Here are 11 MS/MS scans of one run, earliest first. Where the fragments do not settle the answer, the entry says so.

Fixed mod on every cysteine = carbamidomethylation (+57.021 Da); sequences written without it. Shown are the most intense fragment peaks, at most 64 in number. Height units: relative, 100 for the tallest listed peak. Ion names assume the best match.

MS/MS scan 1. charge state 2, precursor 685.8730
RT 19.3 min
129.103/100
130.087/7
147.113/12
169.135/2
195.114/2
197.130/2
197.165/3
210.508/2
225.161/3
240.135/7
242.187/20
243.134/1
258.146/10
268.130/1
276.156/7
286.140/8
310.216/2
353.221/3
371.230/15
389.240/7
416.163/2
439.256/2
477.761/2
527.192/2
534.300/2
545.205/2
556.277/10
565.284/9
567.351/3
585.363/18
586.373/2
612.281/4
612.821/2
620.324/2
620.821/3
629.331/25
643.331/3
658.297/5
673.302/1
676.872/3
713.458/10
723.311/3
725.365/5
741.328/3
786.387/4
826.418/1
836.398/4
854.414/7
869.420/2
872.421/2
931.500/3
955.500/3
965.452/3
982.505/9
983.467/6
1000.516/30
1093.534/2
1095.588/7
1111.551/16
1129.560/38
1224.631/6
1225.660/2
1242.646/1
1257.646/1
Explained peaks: y1-H2O at 129.103, y1-NH3 at 130.087, y1 at 147.113, y2-H2O at 258.146, y2 at 276.156, y3-H2O at 371.230, y3 at 389.240, b10(2+) at 612.821, p-H2O(2+) at 676.872, b8 at 982.505, b9 at 1095.588, b10 at 1224.631
Call: [Delta:H(2)C(2)]-HYLDINTVLEK (confidence 35%)

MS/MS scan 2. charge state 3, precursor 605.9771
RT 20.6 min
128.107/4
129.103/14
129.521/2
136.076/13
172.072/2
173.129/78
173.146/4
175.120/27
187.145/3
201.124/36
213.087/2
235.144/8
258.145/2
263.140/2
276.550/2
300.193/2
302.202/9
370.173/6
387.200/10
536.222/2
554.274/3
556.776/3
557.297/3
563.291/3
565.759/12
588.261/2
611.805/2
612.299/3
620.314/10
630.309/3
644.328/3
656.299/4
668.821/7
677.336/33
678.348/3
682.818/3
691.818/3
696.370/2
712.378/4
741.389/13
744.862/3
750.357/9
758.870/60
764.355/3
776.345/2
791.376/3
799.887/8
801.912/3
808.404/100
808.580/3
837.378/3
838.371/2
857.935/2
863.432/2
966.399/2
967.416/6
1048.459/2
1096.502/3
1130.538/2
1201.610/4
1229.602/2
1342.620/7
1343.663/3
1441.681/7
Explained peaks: imm Y at 136.076, a2 at 173.129, y1 at 175.120, b2 at 201.124, internal-PD at 213.087, internal-VY-CO at 235.144, internal-SGI at 258.145, internal-VY at 263.140, b3 at 300.193, y3-NH3 at 370.173, y3 at 387.200, y5 at 557.297, y10(2+) at 563.291, y11-NH3(2+) at 611.805, y11(2+) at 620.314, b11(2+) at 630.309, y6 at 644.328, y12-NH3(2+) at 668.821, y12(2+) at 677.336, y7 at 741.389, y13-NH3(2+) at 750.357, y13(2+) at 758.870, y14-NH3(2+) at 799.887, y14(2+) at 808.404, y15(2+) at 857.935
Call: TVVYNNNNRPSGIPDR (confidence 75%)

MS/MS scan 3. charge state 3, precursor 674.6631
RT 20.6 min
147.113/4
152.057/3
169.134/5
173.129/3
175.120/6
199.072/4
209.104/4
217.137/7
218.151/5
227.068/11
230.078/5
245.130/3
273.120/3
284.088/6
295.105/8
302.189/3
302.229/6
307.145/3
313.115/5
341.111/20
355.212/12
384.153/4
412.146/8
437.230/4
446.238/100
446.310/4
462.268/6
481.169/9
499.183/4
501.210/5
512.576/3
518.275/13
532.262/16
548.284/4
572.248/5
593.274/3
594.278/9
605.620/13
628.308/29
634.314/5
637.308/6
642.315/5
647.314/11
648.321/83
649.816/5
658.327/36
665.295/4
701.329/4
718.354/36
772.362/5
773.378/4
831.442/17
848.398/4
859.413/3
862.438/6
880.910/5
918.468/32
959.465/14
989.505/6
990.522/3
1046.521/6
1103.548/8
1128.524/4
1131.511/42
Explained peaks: y1 at 175.120, a2 at 217.137, b2 at 245.130, y8-H2O(2+) at 437.230, y8(2+) at 446.238, y4 at 462.268, y10(2+) at 532.262, y6 at 634.314, b17(2+) at 880.910, b9 at 959.465, b11 at 1131.511
Call: IMLEGSGRDGN[Deamidated]TRGDTVSR (confidence 85%)
Error: +3.9 ppm

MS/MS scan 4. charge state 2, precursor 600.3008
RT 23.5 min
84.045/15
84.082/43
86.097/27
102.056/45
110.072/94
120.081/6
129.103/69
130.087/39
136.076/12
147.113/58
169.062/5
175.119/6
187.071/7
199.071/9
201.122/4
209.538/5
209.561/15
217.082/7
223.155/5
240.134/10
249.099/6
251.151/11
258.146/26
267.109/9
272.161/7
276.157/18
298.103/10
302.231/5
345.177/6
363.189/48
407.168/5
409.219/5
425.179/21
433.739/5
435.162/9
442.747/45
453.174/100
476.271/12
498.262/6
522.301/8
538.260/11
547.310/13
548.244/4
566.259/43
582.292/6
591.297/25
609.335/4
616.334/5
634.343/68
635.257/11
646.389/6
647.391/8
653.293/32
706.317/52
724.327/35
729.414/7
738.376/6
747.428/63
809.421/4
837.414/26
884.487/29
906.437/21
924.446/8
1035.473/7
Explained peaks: imm E-H2O at 84.045, imm K-NH3 at 84.082, imm L/I at 86.097, imm E at 102.056, imm H at 110.072, y1-H2O at 129.103, y1-NH3 at 130.087, y1 at 147.113, b2-H2O at 169.062, b2 at 187.071, internal-SE-H2O at 199.071, internal-LS at 201.122, internal-SE at 217.082, internal-HL-CO at 223.155, internal-EH-H2O at 249.099, internal-HL at 251.151, y2-H2O at 258.146, internal-EH at 267.109, internal-LSA at 272.161, y2 at 276.157, b3-H2O at 298.103, y3-H2O at 345.177, y3 at 363.189, internal-HLSA at 409.219, a4 at 425.179, y8-H2O(2+) at 433.739, b4-H2O at 435.162, y8(2+) at 442.747, b4 at 453.174, y4 at 476.271, y9-H2O(2+) at 498.262, a5 at 538.260, y5 at 547.310, b5-H2O at 548.244, b5 at 566.259, p-H2O(2+) at 591.297, y6-H2O at 616.334, y6 at 634.343, b6 at 653.293, b7-H2O at 706.317, b7 at 724.327, y7-H2O at 729.414, y7 at 747.428, a8 at 809.421, b8 at 837.414, y8 at 884.487, b9-H2O at 906.437, b9 at 924.446, b10-H2O at 1035.473
Call: [Formyl]-ASEHLSALSEK (confidence 60%); or AS[Formyl]EHLSALSEK (confidence 30%)
Too few site-determining ions to place the modification firmly.

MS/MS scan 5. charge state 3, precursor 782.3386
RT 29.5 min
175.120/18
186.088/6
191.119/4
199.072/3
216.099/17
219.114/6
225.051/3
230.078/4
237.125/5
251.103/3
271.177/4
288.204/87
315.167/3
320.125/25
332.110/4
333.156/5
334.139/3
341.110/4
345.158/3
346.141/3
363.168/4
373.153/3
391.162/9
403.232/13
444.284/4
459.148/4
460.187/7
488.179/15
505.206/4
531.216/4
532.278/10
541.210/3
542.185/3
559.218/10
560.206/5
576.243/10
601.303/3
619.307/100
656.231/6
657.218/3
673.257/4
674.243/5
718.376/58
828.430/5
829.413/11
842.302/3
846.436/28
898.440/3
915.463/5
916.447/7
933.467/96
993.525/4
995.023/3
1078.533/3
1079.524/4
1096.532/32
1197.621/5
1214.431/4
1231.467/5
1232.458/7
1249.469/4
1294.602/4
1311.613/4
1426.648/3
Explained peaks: y1 at 175.120, internal-AN at 186.088, internal-FA-CO at 191.119, internal-NT at 216.099, internal-FA at 219.114, internal-N[Deamidated]N at 230.078, internal-YS at 251.103, y2-NH3 at 271.177, y2 at 288.204, internal-SQV at 315.167, b3 at 320.125, internal-SED at 332.110, internal-FAN at 333.156, internal-DFA at 334.139, a4 at 363.168, b4-H2O at 373.153, b4 at 391.162, y3 at 403.232, internal-N[Deamidated]NND at 459.148, b5-NH3 at 488.179, b5 at 505.206, y4 at 532.278, b6-NH3 at 559.218, b6 at 576.243, y5 at 619.307, b7-H2O at 673.257, b7-NH3 at 674.243, y6 at 718.376, y7-H2O at 828.430, y7-NH3 at 829.413, y7 at 846.436, y8-H2O at 915.463, y8-NH3 at 916.447, y8 at 933.467, y9 at 1096.532, b12-H2O at 1231.467, b12-NH3 at 1232.458, b12 at 1249.469, y11-NH3 at 1294.602, y11 at 1311.613, y12 at 1426.648
Call: GDFANAN[Deamidated]NNDNTYSQVSEDLR (confidence 75%); or GDFANANN[Deamidated]NDNTYSQVSEDLR (confidence 10%); or GDFANANNN[Deamidated]DNTYSQVSEDLR (confidence 10%)
Too few site-determining ions to place the modification firmly.

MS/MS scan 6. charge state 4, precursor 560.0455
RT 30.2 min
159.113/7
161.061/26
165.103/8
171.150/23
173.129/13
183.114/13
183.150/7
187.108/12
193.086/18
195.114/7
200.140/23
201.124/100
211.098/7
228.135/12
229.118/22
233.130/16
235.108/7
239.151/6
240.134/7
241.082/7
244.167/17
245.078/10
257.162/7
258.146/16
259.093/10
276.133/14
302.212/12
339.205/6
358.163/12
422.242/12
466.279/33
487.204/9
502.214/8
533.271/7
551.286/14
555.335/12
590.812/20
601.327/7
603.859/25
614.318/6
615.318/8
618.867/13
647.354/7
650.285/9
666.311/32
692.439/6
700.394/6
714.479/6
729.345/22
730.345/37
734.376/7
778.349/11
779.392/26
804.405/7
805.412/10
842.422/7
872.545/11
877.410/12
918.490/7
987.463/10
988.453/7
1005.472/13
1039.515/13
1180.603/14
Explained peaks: a2 at 201.124, b2 at 229.118, y2-H2O at 257.162, y2-NH3 at 258.146, b3 at 358.163, y3 at 422.242, b4 at 487.204, y4-H2O at 533.271, y4 at 551.286, b10-NH3(2+) at 590.812, y5 at 666.311, y6 at 779.392, b7 at 842.422, y8 at 1039.515
Call: DLEEVKQKVQPYLDEFQK as its M+1 isotope (confidence 99%)

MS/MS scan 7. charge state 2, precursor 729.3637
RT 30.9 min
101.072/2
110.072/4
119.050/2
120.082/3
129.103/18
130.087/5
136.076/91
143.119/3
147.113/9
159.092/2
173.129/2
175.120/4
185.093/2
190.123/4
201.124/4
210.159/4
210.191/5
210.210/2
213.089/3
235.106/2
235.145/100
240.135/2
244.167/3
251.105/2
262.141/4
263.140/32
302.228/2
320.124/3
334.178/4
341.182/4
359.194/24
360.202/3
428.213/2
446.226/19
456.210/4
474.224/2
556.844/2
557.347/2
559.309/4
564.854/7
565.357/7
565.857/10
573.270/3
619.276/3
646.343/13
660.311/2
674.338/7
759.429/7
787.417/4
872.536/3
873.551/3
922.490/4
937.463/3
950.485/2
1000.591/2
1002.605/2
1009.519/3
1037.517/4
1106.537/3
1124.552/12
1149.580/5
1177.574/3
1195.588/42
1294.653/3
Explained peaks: y1-H2O at 129.103, y1-NH3 at 130.087, imm Y at 136.076, y1 at 147.113, internal-LS-CO at 173.129, internal-SP at 185.093, internal-LS at 201.124, internal-PD at 213.089, a2 at 235.145, y2 at 262.141, b2 at 263.140, b3 at 334.178, y3-H2O at 341.182, y3 at 359.194, y4-H2O at 428.213, y4 at 446.226, y5 at 559.309, y6 at 646.343, y7 at 759.429, y8 at 922.490, y9 at 1037.517, y10-H2O at 1106.537, y10 at 1124.552, y11-H2O at 1177.574, y11 at 1195.588, y12 at 1294.653
Call: YVASS[Formyl]YLSLSPDK (confidence 65%); or YVAS[Formyl]SYLSLSPDK (confidence 15%); or YVASSYLS[Formyl]LSPDK (confidence 10%)
Too few site-determining ions to place the modification firmly.

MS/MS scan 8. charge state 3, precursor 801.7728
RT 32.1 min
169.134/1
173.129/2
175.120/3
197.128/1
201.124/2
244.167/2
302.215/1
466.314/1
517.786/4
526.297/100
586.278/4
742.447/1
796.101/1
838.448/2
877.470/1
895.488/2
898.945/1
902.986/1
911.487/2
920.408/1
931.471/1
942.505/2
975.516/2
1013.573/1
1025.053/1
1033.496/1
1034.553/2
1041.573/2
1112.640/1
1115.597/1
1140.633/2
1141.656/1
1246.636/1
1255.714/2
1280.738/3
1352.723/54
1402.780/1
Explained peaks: no assignments
Call: unidentified

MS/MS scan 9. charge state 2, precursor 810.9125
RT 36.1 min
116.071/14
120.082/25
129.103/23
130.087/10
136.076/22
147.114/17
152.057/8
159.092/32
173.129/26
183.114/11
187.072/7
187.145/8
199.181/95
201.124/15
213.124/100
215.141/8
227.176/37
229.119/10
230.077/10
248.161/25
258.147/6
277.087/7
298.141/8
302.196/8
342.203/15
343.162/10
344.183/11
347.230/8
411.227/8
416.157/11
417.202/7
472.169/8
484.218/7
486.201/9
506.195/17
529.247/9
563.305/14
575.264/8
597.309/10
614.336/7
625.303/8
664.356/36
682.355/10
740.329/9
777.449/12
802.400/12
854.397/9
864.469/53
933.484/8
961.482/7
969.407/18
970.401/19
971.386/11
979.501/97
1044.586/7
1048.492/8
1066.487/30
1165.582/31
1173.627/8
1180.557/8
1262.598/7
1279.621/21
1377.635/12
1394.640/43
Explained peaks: y1-H2O at 129.103, y1-NH3 at 130.087, y1 at 147.114, imm W at 159.092, internal-SL-CO at 173.129, internal-SL-H2O at 183.114, internal-LT-CO at 187.145, a2 at 199.181, internal-SL at 201.124, internal-LT at 215.141, b2 at 227.176, internal-LD at 229.119, internal-DN at 230.077, y2 at 248.161, b3 at 342.203, internal-LDN at 343.162, y3 at 347.230, internal-DNW at 416.157, internal-DSLT at 417.202, y5 at 563.305, b5-NH3 at 625.303, y6 at 664.356, b6-NH3 at 740.329, p-NH3(2+) at 802.400, y8 at 864.469, y9-H2O at 961.482, y9 at 979.501, y10 at 1165.582, y11-NH3 at 1262.598, y11 at 1279.621, y12-NH3 at 1377.635, y12 at 1394.640
Call: LLDNWDSLTS[Formyl]TVTK (confidence 60%); or LLDNWDSLTST[Formyl]VTK (confidence 30%)
Too few site-determining ions to place the modification firmly.

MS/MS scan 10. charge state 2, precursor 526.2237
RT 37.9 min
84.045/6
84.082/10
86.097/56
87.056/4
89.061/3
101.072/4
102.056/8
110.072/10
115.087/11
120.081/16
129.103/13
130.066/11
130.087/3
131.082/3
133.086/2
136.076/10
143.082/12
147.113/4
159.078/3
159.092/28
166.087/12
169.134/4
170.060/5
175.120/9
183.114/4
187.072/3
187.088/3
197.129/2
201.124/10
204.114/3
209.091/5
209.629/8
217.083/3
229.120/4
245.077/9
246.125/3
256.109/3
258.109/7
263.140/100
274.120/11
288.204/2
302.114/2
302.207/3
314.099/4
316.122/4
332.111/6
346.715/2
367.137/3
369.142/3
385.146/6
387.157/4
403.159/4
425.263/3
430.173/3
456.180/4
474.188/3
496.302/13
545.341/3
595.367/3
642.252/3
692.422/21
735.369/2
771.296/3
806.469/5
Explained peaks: imm E-H2O at 84.045, imm E at 102.056, a2 at 115.087, imm F at 120.081, b2 at 143.082, imm W at 159.092, y1 at 166.087, b3 at 258.109, y2 at 263.140, internal-DES-H2O at 314.099, internal-DES at 332.111, b4-H2O at 369.142, b4 at 387.157, b5 at 474.188, b6-H2O at 642.252, b7-H2O at 771.296
Call: AADESWEPF (confidence 99%)
Error: +3.2 ppm

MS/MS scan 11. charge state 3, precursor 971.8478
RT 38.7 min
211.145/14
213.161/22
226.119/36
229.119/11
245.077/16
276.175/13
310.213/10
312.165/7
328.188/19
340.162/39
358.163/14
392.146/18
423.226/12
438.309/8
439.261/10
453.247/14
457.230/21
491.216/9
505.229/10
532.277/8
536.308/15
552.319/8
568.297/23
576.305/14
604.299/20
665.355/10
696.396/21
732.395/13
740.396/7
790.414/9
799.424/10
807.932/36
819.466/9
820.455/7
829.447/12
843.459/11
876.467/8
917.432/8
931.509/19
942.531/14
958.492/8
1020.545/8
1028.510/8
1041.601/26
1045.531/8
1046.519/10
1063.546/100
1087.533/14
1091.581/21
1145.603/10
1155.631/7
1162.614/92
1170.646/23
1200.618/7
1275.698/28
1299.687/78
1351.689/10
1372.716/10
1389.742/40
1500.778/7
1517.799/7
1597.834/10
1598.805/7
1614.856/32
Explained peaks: no assignments
Call: unassigned

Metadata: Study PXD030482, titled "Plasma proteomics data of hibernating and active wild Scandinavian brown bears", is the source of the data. Organism(s): Ursus arctos arctos. The sample was digested using trypsin. MS2 spectra: HCD, acquired on Q Exactive HF.